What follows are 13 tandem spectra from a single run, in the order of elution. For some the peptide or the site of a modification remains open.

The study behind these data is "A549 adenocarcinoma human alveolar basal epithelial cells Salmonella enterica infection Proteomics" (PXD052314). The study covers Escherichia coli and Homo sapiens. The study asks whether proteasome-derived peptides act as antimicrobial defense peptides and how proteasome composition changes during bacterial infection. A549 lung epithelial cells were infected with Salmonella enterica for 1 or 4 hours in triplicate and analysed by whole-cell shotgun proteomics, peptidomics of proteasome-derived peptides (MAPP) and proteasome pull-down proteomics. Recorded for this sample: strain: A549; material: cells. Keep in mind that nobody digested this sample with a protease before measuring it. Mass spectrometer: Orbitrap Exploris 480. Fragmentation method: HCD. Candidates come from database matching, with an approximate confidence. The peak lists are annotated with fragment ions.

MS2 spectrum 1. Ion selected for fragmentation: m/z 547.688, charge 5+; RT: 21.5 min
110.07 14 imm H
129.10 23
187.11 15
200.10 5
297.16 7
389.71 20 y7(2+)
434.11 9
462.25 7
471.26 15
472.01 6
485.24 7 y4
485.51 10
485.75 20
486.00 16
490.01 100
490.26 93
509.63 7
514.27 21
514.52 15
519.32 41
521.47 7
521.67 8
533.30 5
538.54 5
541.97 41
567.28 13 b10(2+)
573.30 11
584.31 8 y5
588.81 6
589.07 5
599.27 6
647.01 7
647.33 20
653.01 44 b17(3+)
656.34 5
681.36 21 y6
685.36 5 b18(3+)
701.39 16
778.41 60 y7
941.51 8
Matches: {"NFGRSRSAQEPARKKQDPPVTHDL": "60%"}

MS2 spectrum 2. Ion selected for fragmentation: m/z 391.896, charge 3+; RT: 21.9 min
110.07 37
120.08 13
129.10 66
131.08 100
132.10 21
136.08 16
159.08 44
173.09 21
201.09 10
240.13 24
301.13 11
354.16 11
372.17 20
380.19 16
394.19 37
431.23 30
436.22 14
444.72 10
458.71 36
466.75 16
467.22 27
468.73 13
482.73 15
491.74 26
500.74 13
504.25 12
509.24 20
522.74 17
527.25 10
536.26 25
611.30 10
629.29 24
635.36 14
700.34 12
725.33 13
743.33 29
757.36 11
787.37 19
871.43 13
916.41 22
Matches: none found

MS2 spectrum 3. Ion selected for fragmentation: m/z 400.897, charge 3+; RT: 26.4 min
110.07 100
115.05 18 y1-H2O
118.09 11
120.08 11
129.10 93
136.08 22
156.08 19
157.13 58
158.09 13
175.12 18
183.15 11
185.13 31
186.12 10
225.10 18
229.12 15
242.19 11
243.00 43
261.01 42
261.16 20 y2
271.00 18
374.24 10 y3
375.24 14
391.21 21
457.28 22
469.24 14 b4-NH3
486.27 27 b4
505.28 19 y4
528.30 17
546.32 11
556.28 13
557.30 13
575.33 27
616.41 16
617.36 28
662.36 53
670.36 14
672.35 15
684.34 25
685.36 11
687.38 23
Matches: {"KTQQPLMLKN": "90%"}
Calculated mass: 1199.6696 Da
Backbone bonds with an ion: 4 of 9
Order taken from the database: K1-Q4, P5-L6, K9-N10

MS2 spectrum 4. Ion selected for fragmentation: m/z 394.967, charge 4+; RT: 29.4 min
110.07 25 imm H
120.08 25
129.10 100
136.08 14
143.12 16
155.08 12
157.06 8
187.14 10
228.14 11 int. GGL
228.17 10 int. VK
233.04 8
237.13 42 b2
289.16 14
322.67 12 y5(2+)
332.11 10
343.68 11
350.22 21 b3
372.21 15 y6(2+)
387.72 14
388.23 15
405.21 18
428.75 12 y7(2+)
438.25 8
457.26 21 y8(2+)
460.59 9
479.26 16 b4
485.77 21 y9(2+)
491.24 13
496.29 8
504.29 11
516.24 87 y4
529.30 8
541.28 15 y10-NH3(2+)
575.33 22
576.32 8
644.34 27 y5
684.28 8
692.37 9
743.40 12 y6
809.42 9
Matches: {"VHIEQGGLVKPERD": "99%"}
Calculated mass: 1575.8369 Da
Backbone bonds with an ion: 9 of 13
Order taken from the database: V1-H2, P11-D14

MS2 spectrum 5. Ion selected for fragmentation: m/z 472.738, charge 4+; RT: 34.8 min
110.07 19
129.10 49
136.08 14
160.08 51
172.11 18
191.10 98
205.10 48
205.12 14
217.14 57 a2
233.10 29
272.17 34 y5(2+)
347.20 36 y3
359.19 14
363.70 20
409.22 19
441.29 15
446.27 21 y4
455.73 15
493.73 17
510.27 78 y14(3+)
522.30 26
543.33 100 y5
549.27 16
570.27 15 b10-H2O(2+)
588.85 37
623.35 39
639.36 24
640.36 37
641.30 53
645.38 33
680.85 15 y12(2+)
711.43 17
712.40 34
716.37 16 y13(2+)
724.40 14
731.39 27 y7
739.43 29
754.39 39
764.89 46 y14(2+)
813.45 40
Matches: {"MLDPAEKDEKGMPVTAR": "90%"}
Calculated mass: 1886.9230 Da
Backbone bonds with an ion: 7 of 16
Order taken from the database: M1-D3, E6-K10, G11-M12, T15-R17

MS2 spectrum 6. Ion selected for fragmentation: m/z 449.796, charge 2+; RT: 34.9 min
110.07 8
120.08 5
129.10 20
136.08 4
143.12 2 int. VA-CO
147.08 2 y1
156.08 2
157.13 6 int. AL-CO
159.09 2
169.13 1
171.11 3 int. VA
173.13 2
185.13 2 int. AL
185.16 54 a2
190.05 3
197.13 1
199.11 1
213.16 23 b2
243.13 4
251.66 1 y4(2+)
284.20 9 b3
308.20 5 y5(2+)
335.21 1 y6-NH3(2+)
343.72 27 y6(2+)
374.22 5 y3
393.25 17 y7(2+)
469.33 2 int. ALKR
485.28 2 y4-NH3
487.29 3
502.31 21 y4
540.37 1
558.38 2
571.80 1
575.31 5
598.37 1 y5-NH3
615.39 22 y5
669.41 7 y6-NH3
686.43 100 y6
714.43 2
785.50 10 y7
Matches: {"LVALKRAQ": "99%"}
Calculated mass: 897.5760 Da
Backbone bonds with an ion: 6 of 7
Order taken from the database: R6-A7

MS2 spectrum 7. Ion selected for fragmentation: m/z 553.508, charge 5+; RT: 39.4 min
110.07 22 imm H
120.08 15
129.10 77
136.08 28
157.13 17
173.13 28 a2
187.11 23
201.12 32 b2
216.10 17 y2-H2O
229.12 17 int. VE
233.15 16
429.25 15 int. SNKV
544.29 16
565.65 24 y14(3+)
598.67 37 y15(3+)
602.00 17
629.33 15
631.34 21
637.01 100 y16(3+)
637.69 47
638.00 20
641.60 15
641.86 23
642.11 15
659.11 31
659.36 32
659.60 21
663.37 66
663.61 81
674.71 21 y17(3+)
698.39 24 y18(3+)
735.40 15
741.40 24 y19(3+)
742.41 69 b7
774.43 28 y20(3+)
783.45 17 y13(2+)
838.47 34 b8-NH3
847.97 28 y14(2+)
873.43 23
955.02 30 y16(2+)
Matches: {"LSNKVEAIDVEEAKRLHREALKQS": "90%"}
Calculated mass: 2762.5039 Da
Backbone bonds with an ion: 9 of 23
Order taken from the database: L1-S2, N3-K4, E12-S24

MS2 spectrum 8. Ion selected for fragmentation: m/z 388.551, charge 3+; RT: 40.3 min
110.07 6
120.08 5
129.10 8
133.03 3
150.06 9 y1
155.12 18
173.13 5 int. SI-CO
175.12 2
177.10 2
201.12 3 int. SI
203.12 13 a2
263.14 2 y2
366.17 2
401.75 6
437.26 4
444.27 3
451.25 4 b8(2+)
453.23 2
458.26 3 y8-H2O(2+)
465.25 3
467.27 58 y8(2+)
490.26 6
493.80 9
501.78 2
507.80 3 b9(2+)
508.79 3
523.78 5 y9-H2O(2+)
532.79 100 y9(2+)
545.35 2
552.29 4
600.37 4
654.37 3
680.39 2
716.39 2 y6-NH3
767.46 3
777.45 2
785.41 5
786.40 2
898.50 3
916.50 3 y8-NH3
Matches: {"VMSIRRSALM": "90%"}
Calculated mass: 1162.6315 Da
Backbone bonds with an ion: 4 of 9
Order taken from the database: S3-A8

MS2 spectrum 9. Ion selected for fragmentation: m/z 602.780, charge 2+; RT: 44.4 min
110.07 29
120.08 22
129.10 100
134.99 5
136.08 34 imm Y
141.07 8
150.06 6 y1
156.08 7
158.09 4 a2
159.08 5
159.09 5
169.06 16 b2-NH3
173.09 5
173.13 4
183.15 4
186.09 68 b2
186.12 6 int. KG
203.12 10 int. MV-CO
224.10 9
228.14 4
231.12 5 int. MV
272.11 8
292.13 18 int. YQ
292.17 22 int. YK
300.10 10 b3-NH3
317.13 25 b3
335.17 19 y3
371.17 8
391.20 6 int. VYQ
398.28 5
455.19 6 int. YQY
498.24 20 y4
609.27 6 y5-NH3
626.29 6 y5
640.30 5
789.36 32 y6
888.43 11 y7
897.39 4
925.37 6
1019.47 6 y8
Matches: {"ANMVYQYKGM": "99%"}
Calculated mass: 1203.5417 Da
Backbone bonds with an ion: 7 of 9
Order taken from the database: A1-N2, K8-G9

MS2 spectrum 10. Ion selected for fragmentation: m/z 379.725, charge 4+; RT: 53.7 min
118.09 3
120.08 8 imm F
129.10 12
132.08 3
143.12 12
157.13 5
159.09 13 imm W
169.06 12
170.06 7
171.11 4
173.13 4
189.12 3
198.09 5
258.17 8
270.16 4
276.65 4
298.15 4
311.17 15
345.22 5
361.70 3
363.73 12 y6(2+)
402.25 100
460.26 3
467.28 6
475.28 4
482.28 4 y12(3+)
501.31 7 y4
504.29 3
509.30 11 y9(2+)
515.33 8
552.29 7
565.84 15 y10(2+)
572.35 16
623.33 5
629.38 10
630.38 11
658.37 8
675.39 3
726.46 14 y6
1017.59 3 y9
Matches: {"AWKISGFPKNRVI": "85%"}
Calculated mass: 1514.8722 Da
Backbone bonds with an ion: 5 of 12
Order taken from the database: W2-K3, S5-F7, P8-K9, N10-I13
Another precursor seems to contribute: EGGLGRAV, 2+, precursor 379.71. Ions: 118.09 is y1 | 189.12 is y2 | 345.22 is y3 | 402.25 is y4 | 515.33 is y5 | 572.35 is y6

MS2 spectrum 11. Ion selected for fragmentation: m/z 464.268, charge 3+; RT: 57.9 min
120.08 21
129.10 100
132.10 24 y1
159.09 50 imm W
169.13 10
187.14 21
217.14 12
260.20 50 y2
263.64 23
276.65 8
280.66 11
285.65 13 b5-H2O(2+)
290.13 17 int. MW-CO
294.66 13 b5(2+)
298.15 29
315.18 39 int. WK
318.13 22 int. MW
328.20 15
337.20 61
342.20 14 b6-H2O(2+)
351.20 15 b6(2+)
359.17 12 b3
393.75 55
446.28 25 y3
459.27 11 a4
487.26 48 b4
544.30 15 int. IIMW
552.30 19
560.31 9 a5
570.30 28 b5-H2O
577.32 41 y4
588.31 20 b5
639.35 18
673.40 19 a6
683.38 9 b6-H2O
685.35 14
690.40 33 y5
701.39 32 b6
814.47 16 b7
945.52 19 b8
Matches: {"SRDKTIIMWKL": "99%"}
Calculated mass: 1389.7802 Da
Backbone bonds with an ion: 8 of 10
Order taken from the database: S1-D3

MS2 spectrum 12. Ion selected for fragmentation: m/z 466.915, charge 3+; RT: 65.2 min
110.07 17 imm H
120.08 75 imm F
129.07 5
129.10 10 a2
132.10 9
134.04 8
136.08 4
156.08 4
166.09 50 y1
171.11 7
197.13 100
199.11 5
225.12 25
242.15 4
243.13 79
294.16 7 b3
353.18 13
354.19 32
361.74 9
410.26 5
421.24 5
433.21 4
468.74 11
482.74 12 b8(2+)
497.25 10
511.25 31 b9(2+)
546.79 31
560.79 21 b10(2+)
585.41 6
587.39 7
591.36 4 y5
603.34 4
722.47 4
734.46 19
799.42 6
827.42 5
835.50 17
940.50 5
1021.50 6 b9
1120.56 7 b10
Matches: {"VGHDNWVRGVLF": "99%"}
Calculated mass: 1397.7204 Da
Backbone bonds with an ion: 6 of 11
Order taken from the database: V1-H3, D4-V7

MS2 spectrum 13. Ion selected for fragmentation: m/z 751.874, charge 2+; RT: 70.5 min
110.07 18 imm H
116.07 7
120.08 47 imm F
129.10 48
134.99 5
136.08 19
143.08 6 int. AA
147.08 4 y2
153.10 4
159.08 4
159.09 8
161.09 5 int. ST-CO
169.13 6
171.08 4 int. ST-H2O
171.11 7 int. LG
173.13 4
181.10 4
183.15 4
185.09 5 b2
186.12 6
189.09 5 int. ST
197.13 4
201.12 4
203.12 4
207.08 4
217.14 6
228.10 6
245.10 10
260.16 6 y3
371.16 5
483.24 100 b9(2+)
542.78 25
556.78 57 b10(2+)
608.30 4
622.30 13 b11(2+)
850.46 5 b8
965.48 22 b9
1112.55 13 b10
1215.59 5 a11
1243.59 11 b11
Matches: {"(ac)-AAARHSTLDFMLGA": "90%"}
Calculated mass: 1501.7347 Da
Backbone bonds with an ion: 6 of 13
Order taken from the database: A1-A2, A3-L8, G13-A14